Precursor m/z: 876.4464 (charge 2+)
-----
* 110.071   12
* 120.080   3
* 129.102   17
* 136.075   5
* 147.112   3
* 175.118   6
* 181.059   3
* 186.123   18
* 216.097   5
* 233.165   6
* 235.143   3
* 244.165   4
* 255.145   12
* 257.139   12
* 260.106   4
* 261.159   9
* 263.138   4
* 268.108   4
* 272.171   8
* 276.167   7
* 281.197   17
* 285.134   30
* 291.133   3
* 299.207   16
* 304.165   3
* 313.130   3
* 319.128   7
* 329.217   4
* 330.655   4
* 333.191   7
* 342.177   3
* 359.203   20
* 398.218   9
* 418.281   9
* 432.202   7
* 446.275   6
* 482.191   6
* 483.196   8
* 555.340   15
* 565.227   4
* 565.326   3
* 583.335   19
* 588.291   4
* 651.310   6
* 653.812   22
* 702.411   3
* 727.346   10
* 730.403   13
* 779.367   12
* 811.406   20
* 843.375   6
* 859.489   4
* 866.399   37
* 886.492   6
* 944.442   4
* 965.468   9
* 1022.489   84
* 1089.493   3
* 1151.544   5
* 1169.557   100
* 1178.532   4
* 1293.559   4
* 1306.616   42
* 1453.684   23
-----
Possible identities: {"GKIFHFGVSGAYESPR": "99%"}
PTMs: none | Formula: C81H118N22O22 | Theoretical neutral mass: 1750.8791 Da | Error: -0.5 ppm | Share of listed intensity explained: 81% | Bonds covered: 12 of 15 | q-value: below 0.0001 | Precursor neutral mass: 1750.878 Da
Peak identities: 175.118 = y1, 272.171 = y2, 359.203 = y3, 651.310 = y5, 779.367 = y7, 866.399 = y8, 965.468 = y9, 1022.489 = y10, 1169.557 = y11, 1306.616 = y12, 653.812 = y12 2+, 1453.684 = y13, 727.346 = y13 2+, 186.123 = b2, 299.207 = b3, 446.275 = b4, 583.335 = b5, 730.403 = b6, 886.492 = b8, 255.145 = y2-NH3, 342.177 = y3-NH3, 1151.544 = y11-H2O, 281.197 = b3-H2O, 565.326 = b5-H2O, 418.281 = a4, 555.340 = a5, 702.411 = a6, 216.097 = SGA internal, 233.165 = IF-CO internal, 257.139 = FH-CO internal, 261.159 = IF internal, 285.134 = FH internal, 304.165 = FGV internal, 398.218 = IFH internal, 432.202 = FHF internal, 110.071 = imm. H, 120.080 = imm. F, 136.075 = imm. Y

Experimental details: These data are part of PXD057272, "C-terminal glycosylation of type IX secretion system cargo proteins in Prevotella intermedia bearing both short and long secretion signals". The sample was taken from Prevotella intermedia ATCC 25611 = DSM 20706. Conditions of this sample: strain: ATCC 25611; medium: brain-heart infusion and tryptic soy broth with hemin, vitamin K and cysteine; time: 24 h growth. The digestion used trypsin. The instrument used was Orbitrap Fusion Lumos.